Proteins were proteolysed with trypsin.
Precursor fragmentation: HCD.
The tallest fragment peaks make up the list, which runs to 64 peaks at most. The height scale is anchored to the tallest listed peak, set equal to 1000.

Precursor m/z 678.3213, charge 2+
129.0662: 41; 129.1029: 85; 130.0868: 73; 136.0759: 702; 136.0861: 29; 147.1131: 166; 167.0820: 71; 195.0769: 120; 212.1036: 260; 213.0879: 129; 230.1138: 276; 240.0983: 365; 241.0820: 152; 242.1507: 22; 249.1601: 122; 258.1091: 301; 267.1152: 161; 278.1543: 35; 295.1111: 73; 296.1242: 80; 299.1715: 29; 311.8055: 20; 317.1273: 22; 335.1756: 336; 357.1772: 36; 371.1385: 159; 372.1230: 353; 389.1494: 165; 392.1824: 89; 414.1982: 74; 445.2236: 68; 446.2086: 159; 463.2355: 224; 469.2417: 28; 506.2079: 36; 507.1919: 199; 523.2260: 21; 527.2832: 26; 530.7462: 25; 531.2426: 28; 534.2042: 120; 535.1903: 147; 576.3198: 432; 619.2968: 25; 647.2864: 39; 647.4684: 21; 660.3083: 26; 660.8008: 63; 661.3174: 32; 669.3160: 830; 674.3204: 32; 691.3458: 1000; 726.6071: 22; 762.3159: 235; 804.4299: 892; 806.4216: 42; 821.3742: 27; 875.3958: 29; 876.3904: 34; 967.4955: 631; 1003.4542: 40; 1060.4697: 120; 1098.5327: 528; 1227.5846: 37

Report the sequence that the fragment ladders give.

Neutral precursor mass: 1354.628 Da, from m/z 678.3213 at charge 2+.

From a start of water plus a proton (19.018), the y ions read from the C-terminal end:
y1 147.1131: +128.0953 = K
y2 278.1543: +131.0412 = M
y3 335.1756: +57.0213 = G
y4 463.2355: +128.0599 = Q
y5 576.3198: +113.0843 = L/I
y6 691.3458: +115.0260 = D
y7 804.4299: +113.0841 = L/I
y8 967.4955: +163.0656 = Y
y9 1098.5327: +131.0372 = M
y10 1227.5846: +129.0519 = E
Remainder from the last y ion to MH+: 128.05 = Q

Start at 1.007 (a proton) and follow the b series from the N-terminus:
b2 258.1091: +257.1018 = perhaps A + W, or C(+57.02) + P, or E + Q (order unknown)
b3 389.1494: +131.0403 = M

Match = QEMYIDLQGMK, mass (calc.) = 1354.626 Da. The ladders do not distinguish L from I.

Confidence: confident
Peaks accounted for: 129.10 -> y1-H2O, 130.09 -> y1-NH3, 136.08 -> imm. Y, 147.11 -> y1, 230.11 -> a2, 240.10 -> b2-H2O, 241.08 -> b2-NH3, 242.15 -> int. LQ, 258.11 -> b2, 267.12 -> int. MY-CO, 278.15 -> y2, 295.11 -> int. MY, 299.17 -> int. LQG, 317.13 -> int. QGM, 335.18 -> y3, 357.18 -> int. DLQ, 371.14 -> b3-H2O, 372.12 -> b3-NH3, 389.15 -> b3, 392.18 -> int. YID, 414.20 -> int. DLQG, 445.22 -> y4-H2O, 446.21 -> y4-NH3, 463.24 -> y4, 523.23 -> int. MYID, 534.20 -> b4-H2O, 535.19 -> b4-NH3, 576.32 -> y5, 647.29 -> b5-H2O, 669.32 -> precursor-H2O++, 674.32 -> y6-NH3, 691.35 -> y6, 762.32 -> b6-H2O, 804.43 -> y7, 875.40 -> b7-H2O, 876.39 -> b7-NH3, 967.50 -> y8, 1003.45 -> b8-H2O, 1060.47 -> b9-H2O, 1098.53 -> y9, 1227.58 -> y10